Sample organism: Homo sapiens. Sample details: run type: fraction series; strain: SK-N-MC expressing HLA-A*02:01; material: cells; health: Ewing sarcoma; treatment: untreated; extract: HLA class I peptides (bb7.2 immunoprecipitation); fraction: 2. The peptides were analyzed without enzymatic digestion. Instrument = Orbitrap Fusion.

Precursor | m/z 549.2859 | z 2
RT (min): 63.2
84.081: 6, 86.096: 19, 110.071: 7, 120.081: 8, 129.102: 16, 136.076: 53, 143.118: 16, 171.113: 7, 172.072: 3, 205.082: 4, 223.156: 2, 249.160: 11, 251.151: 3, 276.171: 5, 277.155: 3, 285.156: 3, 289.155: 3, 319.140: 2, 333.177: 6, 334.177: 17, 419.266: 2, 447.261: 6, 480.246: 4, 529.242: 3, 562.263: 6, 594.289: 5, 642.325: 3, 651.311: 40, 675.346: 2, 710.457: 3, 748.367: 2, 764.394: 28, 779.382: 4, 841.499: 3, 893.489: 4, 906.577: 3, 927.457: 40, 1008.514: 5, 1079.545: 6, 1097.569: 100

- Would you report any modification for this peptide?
  The answer is no.

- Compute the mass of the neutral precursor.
  Applying (m/z − 1.00728) × 2 yields 1096.557 Da.

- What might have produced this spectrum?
  GLYIGNFKDA - 99%

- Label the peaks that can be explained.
  y_2 205.082 | y_3 333.177 | y_4 480.246 | y_5 594.289 | y_6 651.311 | y_7 764.394 | y_8 927.457 | b_2 171.113 | b_3 334.177 | b_4 447.261 | b_8 893.489 | b_9 1008.514 | b_7-NH3 748.367 | a_2 143.118 | a_4 419.266 | precursor 1097.569 | internal GN 172.072 | internal LY-CO 249.160 | internal FK 276.171 | internal LY 277.155 | internal IGN 285.156 | internal GNF 319.140 | imm. K-NH3 84.081 | imm. L/I 86.096 | imm. F 120.081 | imm. Y 136.076

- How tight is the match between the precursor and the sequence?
  Against the calculated m/z of 549.2849, the error is +1.8 ppm.

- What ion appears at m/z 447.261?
  The annotation at m/z 447.261 is b_4, which stands for the first 4 residues (GLYI), charge 1+.